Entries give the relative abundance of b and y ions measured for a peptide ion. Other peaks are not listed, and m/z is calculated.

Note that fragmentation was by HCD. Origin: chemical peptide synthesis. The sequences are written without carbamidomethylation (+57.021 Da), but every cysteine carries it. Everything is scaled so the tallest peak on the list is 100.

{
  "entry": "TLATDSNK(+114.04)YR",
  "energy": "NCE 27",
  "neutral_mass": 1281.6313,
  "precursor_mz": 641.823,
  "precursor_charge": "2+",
  "peaks": [[175.119, 5, "y1"], [215.139, 52, "b2"], [286.176, 20, "b3"], [338.182, 8, "y2"], [387.224, 3, "b4"], [448.715, 5, "y6++"], [499.239, 10, "y7++"], [502.251, 3, "b5"], [534.757, 36, "y8++"], [580.320, 5, "y3"], [591.299, 6, "y9++"], [694.363, 7, "y4"], [781.395, 24, "y5"], [896.422, 36, "y6"], [945.464, 2, "b8"], [997.470, 61, "y7"], [1068.507, 100, "y8"], [1181.591, 2, "y9"]]
}

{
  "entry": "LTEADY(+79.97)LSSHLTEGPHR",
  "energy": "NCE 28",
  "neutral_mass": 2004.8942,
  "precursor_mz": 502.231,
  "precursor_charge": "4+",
  "peaks": [[175.119, 15, "y1"], [199.103, 3, "y5+++"], [215.139, 41, "b2"], [233.630, 16, "y4++"], [409.231, 14, "y3"], [466.252, 36, "y4"], [473.746, 25, "y8++"], [517.262, 16, "y9++"], [531.235, 54, "y13+++"], [554.914, 70, "y14+++"], [560.778, 68, "y10++"], [595.295, 24, "y5"], [597.928, 5, "y15+++"], [617.320, 56, "y11++"], [631.611, 5, "y16+++"], [696.342, 46, "y6"], [738.835, 45, "y12++"], [796.349, 71, "y13++"], [809.426, 20, "y7"], [831.867, 100, "y14++"], [1120.549, 4, "y10"]]
}

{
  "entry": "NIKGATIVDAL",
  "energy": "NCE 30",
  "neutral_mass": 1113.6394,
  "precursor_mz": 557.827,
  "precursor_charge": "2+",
  "peaks": [[132.102, 41, "y1"], [203.139, 60, "y2"], [228.134, 26, "b2"], [318.166, 14, "y3"], [349.713, 12, "b7++"], [356.229, 5, "b3"], [399.248, 17, "b8++"], [413.251, 3, "b4"], [417.234, 5, "y4"], [456.761, 34, "b9++"], [484.288, 17, "b5"], [585.336, 42, "b6"], [698.420, 100, "b7"], [797.488, 22, "b8"], [887.520, 9, "y9"], [912.515, 64, "b9"], [983.552, 13, "b10"]]
}

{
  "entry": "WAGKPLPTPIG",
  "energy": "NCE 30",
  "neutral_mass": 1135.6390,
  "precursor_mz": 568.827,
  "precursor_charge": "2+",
  "peaks": [[189.123, 6, "y2"], [258.124, 14, "b2"], [286.176, 100, "y3"], [315.145, 2, "b3"], [375.719, 3, "b7++"], [387.224, 2, "y4"], [443.240, 5, "b4"], [474.769, 11, "b9++"], [484.277, 11, "y5"], [531.311, 3, "b10++"], [653.377, 12, "b6"], [694.413, 10, "y7"], [750.430, 4, "b7"], [822.508, 2, "y8"], [851.477, 36, "b8"], [879.530, 26, "y9"], [950.567, 17, "y10"]]
}

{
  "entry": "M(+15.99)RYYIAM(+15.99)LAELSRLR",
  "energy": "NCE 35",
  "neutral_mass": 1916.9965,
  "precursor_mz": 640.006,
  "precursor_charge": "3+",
  "peaks": [[175.119, 34, "y1"], [222.656, 3, "y3++"], [266.172, 3, "y4++"], [288.203, 7, "y2"], [304.144, 2, "b2"], [322.714, 29, "y5++"], [372.181, 3, "b5++"], [387.235, 5, "y6++"], [407.699, 7, "b6++"], [422.754, 7, "y7++"], [444.304, 2, "y3"], [467.207, 2, "b3"], [479.296, 8, "y8++"], [481.217, 7, "b7++"], [531.336, 6, "y4"], [537.759, 3, "b8++"], [552.813, 2, "y9++"], [588.332, 100, "y10++"], [630.270, 9, "b4"], [644.420, 8, "y5"], [644.874, 5, "y11++"], [726.406, 5, "y12++"], [743.354, 9, "b5"], [773.463, 8, "y6"], [807.937, 8, "y13++"], [814.392, 14, "b6"], [815.908, 2, "b13++"], [844.500, 9, "y7"], [957.584, 2, "y8"], [961.427, 7, "b7"]]
}

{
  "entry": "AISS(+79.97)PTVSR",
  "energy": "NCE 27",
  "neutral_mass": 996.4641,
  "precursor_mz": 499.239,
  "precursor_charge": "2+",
  "peaks": [[175.119, 3, "y1"], [185.128, 50, "b2"], [262.151, 14, "y2"], [272.160, 7, "b3"], [280.164, 7, "y5++"], [361.219, 5, "y3"], [407.179, 20, "y7++"], [439.159, 1, "b4"], [462.267, 5, "y4"], [463.721, 12, "y8++"], [559.320, 71, "y5"], [726.318, 13, "y6"], [813.350, 100, "y7"]]
}

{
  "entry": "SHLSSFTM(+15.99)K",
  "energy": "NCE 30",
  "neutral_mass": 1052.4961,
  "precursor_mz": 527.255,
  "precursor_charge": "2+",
  "peaks": [[147.113, 16, "y1"], [225.098, 100, "b2"], [294.148, 8, "y2"], [338.182, 30, "b3"], [395.196, 6, "y3"], [425.214, 6, "b4"], [483.739, 13, "y8++"], [512.246, 1, "b5"], [542.264, 2, "y4"], [629.296, 6, "y5"], [659.315, 1, "b6"], [716.328, 28, "y6"], [760.362, 4, "b7"], [829.412, 35, "y7"], [907.398, 1, "b8"]]
}

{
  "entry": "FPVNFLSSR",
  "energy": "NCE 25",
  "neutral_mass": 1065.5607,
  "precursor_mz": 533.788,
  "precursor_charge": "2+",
  "peaks": [[175.119, 1, "y1"], [245.128, 18, "b2"], [262.151, 2, "y2"], [344.197, 8, "b3"], [349.183, 7, "y3"], [411.727, 3, "y7++"], [458.240, 5, "b4"], [460.253, 100, "y8++"], [462.267, 12, "y4"], [605.308, 2, "b5"], [609.336, 13, "y5"], [718.392, 1, "b6"], [723.378, 41, "y6"], [805.424, 2, "b7"], [822.447, 35, "y7"], [919.500, 11, "y8"]]
}

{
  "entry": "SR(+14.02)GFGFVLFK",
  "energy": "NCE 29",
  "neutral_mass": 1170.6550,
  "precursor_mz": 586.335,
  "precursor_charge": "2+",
  "peaks": [[147.113, 37, "y1"], [294.181, 64, "y2"], [333.672, 2, "b6++"], [383.206, 12, "b7++"], [407.265, 20, "y3"], [439.748, 7, "b8++"], [506.334, 4, "y4"], [666.336, 19, "b6"], [765.404, 68, "b7"], [878.488, 100, "b8"], [914.513, 6, "y8"], [1025.557, 40, "b9"]]
}

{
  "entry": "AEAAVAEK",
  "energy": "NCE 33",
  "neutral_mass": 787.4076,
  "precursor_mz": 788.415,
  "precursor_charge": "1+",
  "peaks": [[147.113, 20, "y1"], [201.087, 38, "b2"], [272.124, 97, "b3"], [276.155, 19, "y2"], [343.161, 100, "b4"], [347.193, 76, "y3"], [442.230, 41, "b5"], [446.261, 33, "y4"], [513.267, 16, "b6"], [517.298, 16, "y5"], [588.335, 18, "y6"], [642.309, 5, "b7"], [717.378, 2, "y7"]]
}